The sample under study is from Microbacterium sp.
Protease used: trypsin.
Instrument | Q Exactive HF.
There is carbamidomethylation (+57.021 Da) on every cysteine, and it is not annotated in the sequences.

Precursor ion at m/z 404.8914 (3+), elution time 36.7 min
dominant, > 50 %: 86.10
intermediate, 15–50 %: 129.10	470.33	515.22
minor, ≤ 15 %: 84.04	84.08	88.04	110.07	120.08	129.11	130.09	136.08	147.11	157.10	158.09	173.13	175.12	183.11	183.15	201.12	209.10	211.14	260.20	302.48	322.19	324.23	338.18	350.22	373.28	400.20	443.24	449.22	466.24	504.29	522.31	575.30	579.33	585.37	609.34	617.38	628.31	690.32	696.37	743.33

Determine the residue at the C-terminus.
The residue is lysine (K).

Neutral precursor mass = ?
1211.652 Da [(m/z − 1.00728) × 3].

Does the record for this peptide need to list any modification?
The answer is no.

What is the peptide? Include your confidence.
GRDADIDPLLK [secure, 99%]

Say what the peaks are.
immonium K-NH3 at 84.08; immonium L/I at 86.10; immonium D at 88.04; y(1)-H2O at 129.10; immonium R at 129.11; y(1)-NH3 at 130.09; y(1) at 147.11; int(PL-CO) at 183.15; int(PL) at 211.14; y(2) at 260.20; int(PLL) at 324.23; y(3) at 373.28; b(4) at 400.20; y(4) at 470.33; b(5) at 515.22; y(5) at 585.37; b(6) at 628.31; b(7) at 743.33
Further peaks fit a co-eluting peptide: VLHATILQYR/3 at m/z 405.24, with y(1) at 175.12; y(2) at 338.18; b(3) at 350.22; y(3) at 466.24; b(5) at 522.31; y(4) at 579.33